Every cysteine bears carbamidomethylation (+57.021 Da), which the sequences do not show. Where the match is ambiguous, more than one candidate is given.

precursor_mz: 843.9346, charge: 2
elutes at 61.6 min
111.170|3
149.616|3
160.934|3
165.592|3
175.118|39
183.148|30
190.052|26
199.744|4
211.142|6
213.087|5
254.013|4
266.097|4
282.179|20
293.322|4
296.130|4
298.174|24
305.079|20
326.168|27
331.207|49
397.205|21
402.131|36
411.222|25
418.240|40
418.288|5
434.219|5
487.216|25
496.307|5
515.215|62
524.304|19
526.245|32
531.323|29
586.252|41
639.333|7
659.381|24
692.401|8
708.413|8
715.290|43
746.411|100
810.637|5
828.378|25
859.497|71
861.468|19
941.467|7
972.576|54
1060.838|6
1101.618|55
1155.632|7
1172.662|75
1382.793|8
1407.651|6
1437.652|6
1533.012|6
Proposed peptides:
- (ac)-M(ox)DPIAELLSQLSGVR: secure
Mods: acetylation on the N-terminus and oxidation on M1 | Precursor mass error: -6.6 ppm | Explained intensity: 85%
Matched peaks: y1 (175.118), int(PI-CO) (183.148), b1 (190.052), int(PI) (211.142), int(DP) (213.087), int(PIA) (282.179), b2 (305.079), int(DPI) (326.168), y3 (331.207), int(DPIA) (397.205), b3 (402.131), int(PIAE) (411.222), y4 (418.240), a4 (487.216), b4 (515.215), int(PIAEL) (524.304), y5 (531.323), b5 (586.252), y6 (659.381), b6 (715.290), y7 (746.411), b7 (828.378), y8 (859.497), b8 (941.467), y9 (972.576), y10 (1101.618), y11-NH3 (1155.632), y11 (1172.662), y13 (1382.793)

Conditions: Species sampled: Homo sapiens. Which fragmentation method? HCD.